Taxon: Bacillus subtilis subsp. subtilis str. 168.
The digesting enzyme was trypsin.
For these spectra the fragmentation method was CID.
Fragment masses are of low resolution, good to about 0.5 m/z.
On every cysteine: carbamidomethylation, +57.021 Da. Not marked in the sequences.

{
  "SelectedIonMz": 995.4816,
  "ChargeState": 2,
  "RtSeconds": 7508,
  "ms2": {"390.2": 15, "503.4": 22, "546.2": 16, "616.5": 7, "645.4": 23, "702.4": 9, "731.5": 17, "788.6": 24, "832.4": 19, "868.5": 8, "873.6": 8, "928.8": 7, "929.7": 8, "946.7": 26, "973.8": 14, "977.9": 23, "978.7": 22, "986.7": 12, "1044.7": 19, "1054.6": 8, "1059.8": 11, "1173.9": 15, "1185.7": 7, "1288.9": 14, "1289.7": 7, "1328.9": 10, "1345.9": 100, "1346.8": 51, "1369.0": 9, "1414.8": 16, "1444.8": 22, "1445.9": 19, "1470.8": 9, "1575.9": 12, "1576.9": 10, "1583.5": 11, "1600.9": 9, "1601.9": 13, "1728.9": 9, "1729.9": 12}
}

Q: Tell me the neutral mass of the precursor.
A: That works out to 1988.949 Da: (m/z − 1.00728) × 2.

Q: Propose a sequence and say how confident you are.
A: DDAIMVGDNLNTDILGASR (0.99)

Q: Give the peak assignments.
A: 390.2 -> y4 | 503.4 -> y5 | 546.2 -> b5 | 616.5 -> y6 | 645.4 -> b6 | 702.4 -> b7 | 731.5 -> y7 | 788.6 -> y15(2+) | 832.4 -> y8 | 928.8 -> y9-H2O | 946.7 -> y9 | 986.7 -> p-H2O(2+) | 1044.7 -> b10 | 1059.8 -> y10 | 1173.9 -> y11 | 1288.9 -> y12 | 1289.7 -> y12 13C | 1328.9 -> y13-NH3 | 1345.9 -> y13 | 1346.8 -> y13 13C | 1444.8 -> y14 | 1445.9 -> y14 13C | 1470.8 -> b14-NH3 | 1575.9 -> y15 | 1576.9 -> y15 13C | 1600.9 -> b15 | 1728.9 -> b17 | 1729.9 -> b17 13C

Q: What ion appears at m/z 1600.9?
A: m/z 1600.9 is identified as b15, representing the first 15 residues (DDAIMVGDNLNTDIL), charge 1+.